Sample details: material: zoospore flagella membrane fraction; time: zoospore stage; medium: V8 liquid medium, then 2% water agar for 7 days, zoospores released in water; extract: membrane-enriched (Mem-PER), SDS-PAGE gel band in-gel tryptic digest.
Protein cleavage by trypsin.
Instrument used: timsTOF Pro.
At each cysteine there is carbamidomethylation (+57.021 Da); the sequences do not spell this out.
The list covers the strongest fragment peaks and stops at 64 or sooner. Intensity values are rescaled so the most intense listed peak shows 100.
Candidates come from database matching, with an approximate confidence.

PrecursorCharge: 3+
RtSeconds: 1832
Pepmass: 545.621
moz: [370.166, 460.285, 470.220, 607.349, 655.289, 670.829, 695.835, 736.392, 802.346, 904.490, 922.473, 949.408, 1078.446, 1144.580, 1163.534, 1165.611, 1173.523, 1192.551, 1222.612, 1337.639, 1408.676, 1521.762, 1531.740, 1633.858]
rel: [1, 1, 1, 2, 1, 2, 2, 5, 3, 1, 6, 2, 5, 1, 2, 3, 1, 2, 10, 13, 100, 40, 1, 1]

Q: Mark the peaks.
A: 460.285 -> y4+, 607.349 -> y5+, 736.392 -> y6+, 922.473 -> y7+, 1165.611 -> y9+, 1222.612 -> y10+, 1337.639 -> y11+, 1408.676 -> y12+, 1521.762 -> y13+, 695.835 -> y12-H2O++

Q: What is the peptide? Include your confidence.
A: LLAN[Deamidated]GDKWEFEIAK
Match confidence: 98%

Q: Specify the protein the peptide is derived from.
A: NADH dehydrogenase (AM587_10008557, W2GI46), residues 189 to 202.

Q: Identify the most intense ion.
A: Peak at m/z 1408.676, assigned y12+: the last 12 residues (ANGDKWEFEIAK), charge 1+.

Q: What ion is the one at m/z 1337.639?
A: m/z: 1337.639 | Ion: y11+ | Description: the last 11 residues (NGDKWEFEIAK), charge 1+